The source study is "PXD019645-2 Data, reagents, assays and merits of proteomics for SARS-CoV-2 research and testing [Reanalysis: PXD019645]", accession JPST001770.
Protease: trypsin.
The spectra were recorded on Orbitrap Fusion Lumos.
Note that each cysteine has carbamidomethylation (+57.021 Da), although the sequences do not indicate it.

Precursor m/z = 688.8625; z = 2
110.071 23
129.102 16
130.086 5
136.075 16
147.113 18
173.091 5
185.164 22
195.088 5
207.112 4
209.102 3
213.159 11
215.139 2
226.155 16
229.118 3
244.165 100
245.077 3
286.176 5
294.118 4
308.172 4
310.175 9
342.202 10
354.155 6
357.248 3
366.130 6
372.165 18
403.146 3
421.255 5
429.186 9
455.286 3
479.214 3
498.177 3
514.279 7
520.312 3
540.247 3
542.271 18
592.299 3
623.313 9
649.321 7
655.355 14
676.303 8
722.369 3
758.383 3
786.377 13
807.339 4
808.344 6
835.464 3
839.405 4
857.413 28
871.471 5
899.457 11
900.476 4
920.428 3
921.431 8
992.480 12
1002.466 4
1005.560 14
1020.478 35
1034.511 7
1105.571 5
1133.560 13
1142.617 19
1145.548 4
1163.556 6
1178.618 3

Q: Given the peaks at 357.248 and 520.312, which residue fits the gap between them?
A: Subtraction gives 163.064, which matches the residue mass of tyrosine (Y) (163.063).

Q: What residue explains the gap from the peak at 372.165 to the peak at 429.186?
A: The distance between the peaks is 57.021, which fits the residue mass of glycine (G), 57.021.

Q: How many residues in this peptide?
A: It contains 12 residues.

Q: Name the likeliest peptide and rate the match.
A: YAHGLISDYIPK (confidence 0.99)

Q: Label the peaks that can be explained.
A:
m/z 110.071: immonium H
m/z 129.102: y1-H2O
m/z 130.086: y1-NH3
m/z 136.075: immonium Y
m/z 147.113: y1
m/z 195.088: internal HG
m/z 207.112: a2
m/z 209.102: internal AH
m/z 226.155: y2-H2O
m/z 244.165: y2
m/z 308.172: internal HGL
m/z 354.155: b3-H2O
m/z 357.248: y3
m/z 366.130: internal SDY
m/z 372.165: b3
m/z 421.255: internal HGLI
m/z 429.186: b4
m/z 479.214: internal ISDY
m/z 514.279: a5
m/z 520.312: y4
m/z 542.271: b5
m/z 655.355: b6
m/z 722.369: y6
m/z 839.405: b8-H2O
m/z 857.413: b8
m/z 992.480: a9
m/z 1002.466: b9-H2O
m/z 1005.560: y9
m/z 1020.478: b9
m/z 1105.571: a10
m/z 1133.560: b10
m/z 1142.617: y10

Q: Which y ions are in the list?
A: y1, y2, y3, y4, y6, y9 and y10.

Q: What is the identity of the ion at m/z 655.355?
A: The ion observed at m/z 655.355 is b6. It represents the first 6 residues (YAHGLI), charge 1+.